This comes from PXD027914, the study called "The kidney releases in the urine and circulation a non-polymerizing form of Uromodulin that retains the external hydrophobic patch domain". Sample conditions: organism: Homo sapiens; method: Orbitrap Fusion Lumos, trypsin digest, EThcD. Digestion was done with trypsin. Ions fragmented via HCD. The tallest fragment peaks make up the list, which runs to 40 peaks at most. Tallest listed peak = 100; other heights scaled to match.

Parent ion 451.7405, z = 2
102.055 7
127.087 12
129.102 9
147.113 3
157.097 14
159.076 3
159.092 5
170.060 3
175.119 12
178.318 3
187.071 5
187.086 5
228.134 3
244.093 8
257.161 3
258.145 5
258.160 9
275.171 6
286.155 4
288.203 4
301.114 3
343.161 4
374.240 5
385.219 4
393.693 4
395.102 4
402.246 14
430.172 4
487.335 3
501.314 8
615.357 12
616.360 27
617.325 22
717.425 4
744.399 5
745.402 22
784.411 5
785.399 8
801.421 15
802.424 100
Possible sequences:
1) TGENVNIR 90%
Modified residues: none; Elemental formula: C36H63N13O14; Calculated monoisotopic mass: 901.4617 Da; Share of listed intensity explained: 21%; Bond coverage: 7 of 7; Measured neutral mass: 901.466 Da
Assignments:
immonium E	102.055
b2	159.076
y1	175.119
y2	288.203
y3-NH3	385.219
y3	402.246
y4	501.314
y5	615.357
y6	744.399
y7	801.421